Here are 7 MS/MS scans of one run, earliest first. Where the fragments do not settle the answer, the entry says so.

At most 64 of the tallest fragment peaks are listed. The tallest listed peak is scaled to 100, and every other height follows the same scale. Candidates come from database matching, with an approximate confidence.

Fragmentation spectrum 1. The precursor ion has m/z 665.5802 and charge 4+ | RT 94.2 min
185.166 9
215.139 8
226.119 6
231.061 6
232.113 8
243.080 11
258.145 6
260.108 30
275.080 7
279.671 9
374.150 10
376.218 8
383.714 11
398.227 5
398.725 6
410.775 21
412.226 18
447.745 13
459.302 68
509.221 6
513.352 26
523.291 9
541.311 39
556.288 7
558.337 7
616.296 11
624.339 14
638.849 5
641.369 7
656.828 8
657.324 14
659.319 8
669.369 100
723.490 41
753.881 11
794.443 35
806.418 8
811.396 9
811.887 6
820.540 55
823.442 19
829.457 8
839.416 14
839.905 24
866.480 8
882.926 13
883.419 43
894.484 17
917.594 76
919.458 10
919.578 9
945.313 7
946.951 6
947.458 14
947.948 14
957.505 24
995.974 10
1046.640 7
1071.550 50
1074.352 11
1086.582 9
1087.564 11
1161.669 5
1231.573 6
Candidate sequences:
  IVRGDQPGASGDN[+0.9840]DDDEPPPLPRLK, probability 0.95
Share of listed intensity explained: 59% | Cleavages seen: 15 of 24
Peaks accounted for:
513.352	y4
723.490	y6
820.540	y7
410.775	y7^2+
917.594	y8
459.302	y8^2+
1046.640	y9
1161.669	y10
638.849	y11^2+
753.881	y13^2+
811.396	y14^2+
839.905	y15^2+
883.419	y16^2+
995.974	y19^2+
541.311	b5
669.369	b6
383.714	b7^2+
823.442	b8
412.226	b8^2+
894.484	b9
447.745	b9^2+
806.418	b8-NH3
185.166	a2
226.119	internal QP
231.061	internal DN[+0.9840]

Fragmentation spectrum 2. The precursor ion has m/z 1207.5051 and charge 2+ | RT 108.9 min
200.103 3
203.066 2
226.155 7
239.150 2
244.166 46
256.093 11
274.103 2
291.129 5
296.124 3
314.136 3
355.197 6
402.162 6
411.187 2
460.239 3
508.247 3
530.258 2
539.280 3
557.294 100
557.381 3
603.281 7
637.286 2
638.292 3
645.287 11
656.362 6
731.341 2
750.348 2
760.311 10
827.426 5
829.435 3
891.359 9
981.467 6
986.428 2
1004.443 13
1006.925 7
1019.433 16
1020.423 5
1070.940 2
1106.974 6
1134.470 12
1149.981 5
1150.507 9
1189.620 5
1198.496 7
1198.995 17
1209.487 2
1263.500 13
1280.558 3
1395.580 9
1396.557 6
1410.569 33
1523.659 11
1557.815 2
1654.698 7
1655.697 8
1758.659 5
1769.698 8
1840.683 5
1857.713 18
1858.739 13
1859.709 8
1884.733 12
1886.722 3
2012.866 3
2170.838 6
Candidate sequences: unassigned

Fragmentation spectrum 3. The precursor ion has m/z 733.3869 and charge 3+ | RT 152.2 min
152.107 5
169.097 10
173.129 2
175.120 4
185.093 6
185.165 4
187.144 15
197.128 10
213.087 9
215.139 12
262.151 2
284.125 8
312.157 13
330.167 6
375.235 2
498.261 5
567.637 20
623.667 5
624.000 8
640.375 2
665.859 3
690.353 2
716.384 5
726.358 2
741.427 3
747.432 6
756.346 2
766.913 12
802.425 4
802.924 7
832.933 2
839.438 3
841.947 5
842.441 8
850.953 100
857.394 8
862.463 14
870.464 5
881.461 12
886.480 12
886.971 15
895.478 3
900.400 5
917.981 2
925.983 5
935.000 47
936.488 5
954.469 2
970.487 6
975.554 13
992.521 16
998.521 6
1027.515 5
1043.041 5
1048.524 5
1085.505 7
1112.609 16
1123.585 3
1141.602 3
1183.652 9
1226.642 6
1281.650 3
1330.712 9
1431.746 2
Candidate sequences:
  LTDPAPATTFAHLDATTVLSR, probability 0.99
Share of listed intensity explained: 74% | Cleavages seen: 17 of 20
Peaks accounted for:
175.120	y1
262.151	y2
375.235	y3
747.432	y7
862.463	y8
975.554	y9
1112.609	y10
1183.652	y11
1330.712	y12
665.859	y12^2+
1431.746	y13
716.384	y13^2+
766.913	y14^2+
802.425	y15^2+
850.953	y16^2+
886.480	y17^2+
935.000	y18^2+
623.667	y18^3+
992.521	y19^2+
1043.041	y20^2+
215.139	b2
330.167	b3
498.261	b5
726.358	b14^2+
841.947	y16-H2O^2+
842.441	y16-NH3^2+
925.983	y18-H2O^2+
197.128	b2-H2O
312.157	b3-H2O
187.144	a2
169.097	internal PA
185.093	internal DP-CO
213.087	internal DP
284.125	internal DPA
624.000	y18^3+ 13C
802.924	y15^2+ 13C

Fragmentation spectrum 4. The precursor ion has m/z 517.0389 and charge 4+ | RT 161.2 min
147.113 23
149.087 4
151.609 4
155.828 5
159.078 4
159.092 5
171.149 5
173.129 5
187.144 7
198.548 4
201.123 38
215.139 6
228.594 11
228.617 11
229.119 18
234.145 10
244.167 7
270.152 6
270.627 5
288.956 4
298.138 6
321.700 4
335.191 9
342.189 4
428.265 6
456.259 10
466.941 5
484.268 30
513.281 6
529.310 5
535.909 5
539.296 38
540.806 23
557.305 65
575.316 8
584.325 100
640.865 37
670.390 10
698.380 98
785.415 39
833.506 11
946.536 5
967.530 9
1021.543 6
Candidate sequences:
  ERGITIDISLWK[+42.0470]FETSK, probability 0.85
Share of listed intensity explained: 84% | Cleavages seen: 10 of 16
Peaks accounted for:
147.113	y1
234.145	y2
335.191	y3
967.530	y7
484.268	y7^2+
540.806	y8^2+
584.325	y9^2+
640.865	y10^2+
698.380	y11^2+
456.259	b4
557.305	b5
670.390	b6
785.415	b7
159.092	y3-H2O^2+
575.316	y9-H2O^2+
539.296	b5-H2O
270.152	b5-H2O^2+
428.265	a4
529.310	a5
173.129	internal IS-CO
187.144	internal IT-CO
201.123	internal IS
215.139	internal IT
229.119	internal ID

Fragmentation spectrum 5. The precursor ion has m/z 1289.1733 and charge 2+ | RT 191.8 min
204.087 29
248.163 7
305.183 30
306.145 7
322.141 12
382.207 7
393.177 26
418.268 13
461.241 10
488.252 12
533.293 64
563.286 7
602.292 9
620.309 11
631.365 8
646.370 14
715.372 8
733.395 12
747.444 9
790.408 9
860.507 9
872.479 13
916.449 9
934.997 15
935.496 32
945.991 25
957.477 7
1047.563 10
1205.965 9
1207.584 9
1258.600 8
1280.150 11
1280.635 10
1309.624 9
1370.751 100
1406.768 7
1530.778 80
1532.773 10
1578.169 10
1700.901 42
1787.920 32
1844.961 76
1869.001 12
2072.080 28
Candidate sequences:
  SAYALGGLGSGIC[+57.0215]PNK[+42.0106]ETLIDLGTK, probability 0.90
Share of listed intensity explained: 76% | Cleavages seen: 16 of 24
Peaks accounted for:
248.163	y2
305.183	y3
418.268	y4
533.293	y5
646.370	y6
860.507	y8
1370.751	y12
1530.778	y13
1700.901	y15
1787.920	y16
1844.961	y17
2072.080	y20
322.141	b3
393.177	b4
563.286	b6
620.309	b7
733.395	b8
790.408	b9
1047.563	b12
1207.584	b13
488.252	b5-H2O
602.292	b7-H2O
715.372	b8-H2O
916.449	b11-H2O
957.477	b19-H2O^2+
1280.150	precursor-H2O^2+
1280.635	precursor-NH3^2+
306.145	internal AYA
382.207	internal PNK[+42.0106]

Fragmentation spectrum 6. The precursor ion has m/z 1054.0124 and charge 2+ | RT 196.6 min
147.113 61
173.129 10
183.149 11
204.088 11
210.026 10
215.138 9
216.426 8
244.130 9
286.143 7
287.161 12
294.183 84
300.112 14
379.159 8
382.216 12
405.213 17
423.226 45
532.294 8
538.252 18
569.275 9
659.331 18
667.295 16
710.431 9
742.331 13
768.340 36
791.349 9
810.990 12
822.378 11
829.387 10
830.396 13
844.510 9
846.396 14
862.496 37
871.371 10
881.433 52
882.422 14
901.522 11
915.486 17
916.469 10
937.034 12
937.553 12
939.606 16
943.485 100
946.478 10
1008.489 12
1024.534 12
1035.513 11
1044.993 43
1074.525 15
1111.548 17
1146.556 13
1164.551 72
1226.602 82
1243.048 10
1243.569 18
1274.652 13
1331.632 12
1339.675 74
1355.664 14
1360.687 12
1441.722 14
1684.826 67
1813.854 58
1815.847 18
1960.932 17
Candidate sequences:
  C[+39.9949]RLFVGNLPADITEDEFK, probability 0.75
Peaks accounted for:
147.113	y1
294.183	y2
423.226	y3
538.252	y4
667.295	y5
768.340	y6
881.433	y7
1164.551	y10
300.112	b2
659.331	b5
830.396	b7
943.485	b8
1226.602	b11
1339.675	b12
1684.826	b15
1813.854	b16
1960.932	b17
405.213	y3-H2O
915.486	a8
1044.993	precursor-H2O^2+
215.138	internal IT

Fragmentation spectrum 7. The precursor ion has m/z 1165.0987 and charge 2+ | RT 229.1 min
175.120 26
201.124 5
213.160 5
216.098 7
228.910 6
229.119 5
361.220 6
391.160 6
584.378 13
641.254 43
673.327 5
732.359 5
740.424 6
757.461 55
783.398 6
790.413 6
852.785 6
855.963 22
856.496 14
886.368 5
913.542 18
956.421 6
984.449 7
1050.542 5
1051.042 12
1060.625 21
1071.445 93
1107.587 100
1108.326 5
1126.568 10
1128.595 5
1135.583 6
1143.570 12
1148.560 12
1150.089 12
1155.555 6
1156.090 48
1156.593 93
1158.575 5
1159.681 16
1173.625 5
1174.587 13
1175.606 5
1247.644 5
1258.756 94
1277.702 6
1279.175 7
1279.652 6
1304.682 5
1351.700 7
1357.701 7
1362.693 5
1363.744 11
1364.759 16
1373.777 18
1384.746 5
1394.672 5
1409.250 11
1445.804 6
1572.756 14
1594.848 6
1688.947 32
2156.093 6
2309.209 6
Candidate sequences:
  DLFQDLMADVVFGVPSVIVSR plus a sodium ion in place of a proton (+21.982 Da), site not determined, probability 0.90
Peaks accounted for:
175.120	y1
361.220	y3
757.461	y7
913.542	y9
1060.625	y10
1159.681	y11
1258.756	y12
1373.777	y13
1688.947	y16
1051.042	y19^2+
1107.587	y20^2+
229.119	b2
641.254	b5
956.421	b8
1071.445	b9
1572.756	b14
740.424	y7-NH3
201.124	a2
1156.090	precursor-H2O^2+
1156.593	precursor-NH3^2+
213.160	internal VI

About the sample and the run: The sample under study is from Mus musculus. The study asks how the mRNA-binding protein CLUH organises mitochondrial metabolism in liver cells in response to nutrients. Label-free proteomics compared primary hepatocytes from liver-specific Cluh knockout mice and wild-type littermates, under basal glucose-rich medium and after 2 h of HBSS starvation. Sample details: material: primary hepatocytes; genotype: liver-specific Cluh knockout. Proteolysis was carried out with trypsin. Mass spectrometer Q Exactive, fragmentation HCD.